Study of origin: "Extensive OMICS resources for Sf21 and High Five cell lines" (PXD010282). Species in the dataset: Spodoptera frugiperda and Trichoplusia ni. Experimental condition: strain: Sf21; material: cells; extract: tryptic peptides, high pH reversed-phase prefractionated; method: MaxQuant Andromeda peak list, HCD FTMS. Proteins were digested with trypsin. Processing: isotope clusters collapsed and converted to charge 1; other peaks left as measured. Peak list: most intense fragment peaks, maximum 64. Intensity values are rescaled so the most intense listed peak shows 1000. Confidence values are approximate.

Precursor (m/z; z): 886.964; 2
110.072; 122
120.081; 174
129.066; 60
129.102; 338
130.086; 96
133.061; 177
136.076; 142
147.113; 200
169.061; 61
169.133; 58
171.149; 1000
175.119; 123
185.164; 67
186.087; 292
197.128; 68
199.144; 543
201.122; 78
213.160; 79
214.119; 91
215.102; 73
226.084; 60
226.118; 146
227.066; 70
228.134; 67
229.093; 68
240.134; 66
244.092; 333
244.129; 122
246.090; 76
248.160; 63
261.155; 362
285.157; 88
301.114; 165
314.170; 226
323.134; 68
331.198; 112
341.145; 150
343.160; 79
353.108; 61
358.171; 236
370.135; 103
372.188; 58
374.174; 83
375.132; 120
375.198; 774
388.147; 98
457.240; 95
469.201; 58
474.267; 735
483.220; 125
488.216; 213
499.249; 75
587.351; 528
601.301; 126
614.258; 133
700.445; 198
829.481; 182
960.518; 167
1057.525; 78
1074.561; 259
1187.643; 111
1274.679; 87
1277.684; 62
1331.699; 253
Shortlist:
1. VVDQGSLNMEIIVNNK | 99%
Chemical formula: C75H129N21O26S | Theoretical neutral mass: 1771.9138 Da | Backbone bonds with an ion: 13 of 15 | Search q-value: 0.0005 | Order not shown by the fragments: E10-I11
What each peak is: 129.102 = y1-H2O, 130.086 = y1-NH3, 147.113 = y1, 171.149 = a2, 185.164 = internal-IV-CO, 186.087 = internal-QG, 199.144 = b2, 201.122 = internal-SL, 213.160 = internal-IV, 214.119 = internal-VN, 215.102 = internal-VD, 228.134 = internal-LN, 229.093 = internal-NN, 244.092 = internal-DQ, 244.129 = y2-NH3, 246.090 = internal-NM, 261.155 = y2, 301.114 = internal-DQG, 314.170 = b3, 343.160 = internal-VDQ, 358.171 = y3-NH3, 372.188 = internal-GSLN, 374.174 = internal-MEI, 375.132 = internal-NME, 375.198 = y3, 388.147 = internal-DQGS, 457.240 = y4-NH3, 474.267 = y4, 488.216 = internal-LNME, 499.249 = b5, 587.351 = y5, 829.481 = y7, 960.518 = y8, 1057.525 = y9-NH3, 1074.561 = y9, 1187.643 = y10, 1274.679 = y11, 1331.699 = y12